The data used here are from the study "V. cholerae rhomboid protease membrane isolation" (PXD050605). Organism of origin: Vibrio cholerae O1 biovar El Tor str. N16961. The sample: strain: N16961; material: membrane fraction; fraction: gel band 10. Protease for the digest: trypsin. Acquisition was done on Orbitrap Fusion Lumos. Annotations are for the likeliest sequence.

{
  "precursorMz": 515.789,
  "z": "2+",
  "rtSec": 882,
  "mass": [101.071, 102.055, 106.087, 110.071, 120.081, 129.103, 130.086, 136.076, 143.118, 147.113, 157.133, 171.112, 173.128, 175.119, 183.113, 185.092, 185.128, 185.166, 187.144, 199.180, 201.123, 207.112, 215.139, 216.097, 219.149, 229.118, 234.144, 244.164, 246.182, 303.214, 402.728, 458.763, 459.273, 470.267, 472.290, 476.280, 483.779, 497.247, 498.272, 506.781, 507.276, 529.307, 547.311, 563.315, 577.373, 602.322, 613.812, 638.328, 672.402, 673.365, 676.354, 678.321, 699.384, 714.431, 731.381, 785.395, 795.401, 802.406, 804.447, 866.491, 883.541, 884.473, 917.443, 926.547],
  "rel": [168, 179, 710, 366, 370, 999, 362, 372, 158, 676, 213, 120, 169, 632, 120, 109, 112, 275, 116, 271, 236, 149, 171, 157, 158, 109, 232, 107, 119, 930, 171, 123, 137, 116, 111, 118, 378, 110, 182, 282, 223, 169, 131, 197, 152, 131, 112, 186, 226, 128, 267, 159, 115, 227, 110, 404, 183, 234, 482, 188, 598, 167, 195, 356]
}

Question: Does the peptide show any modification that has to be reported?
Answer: No, none to report.

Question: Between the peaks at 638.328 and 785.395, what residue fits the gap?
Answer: The gap amounts to 147.067; the matching residue is phenylalanine (F) at residue mass 147.068.

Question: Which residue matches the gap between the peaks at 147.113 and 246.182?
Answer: Peak-to-peak difference 99.069; matches valine (V), residue mass 99.068.

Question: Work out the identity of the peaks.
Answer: 110.07 [imm(H)], 120.08 [imm(F)], 129.10 [y1-H2O], 130.09 [y1-NH3], 147.11 [y1], 216.10 [b3], 246.18 [y2], 458.76 [y8 2+], 506.78 [precursor-H2O 2+], 507.28 [precursor-NH3 2+], 577.37 [y5], 638.33 [b7], 714.43 [y6], 785.40 [b8], 884.47 [b9]

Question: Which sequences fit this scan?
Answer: GGTTHIAFVK
Estimated confidence: 0.99

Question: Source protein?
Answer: Probable lactoylglutathione lyase (gloA, Q9KT93), residues 108 to 117.

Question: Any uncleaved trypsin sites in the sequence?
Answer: No site was missed.

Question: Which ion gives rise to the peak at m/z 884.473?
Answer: Peak m/z 884.473 -> b9: the first 9 residues (GGTTHIAFV), charge 1+.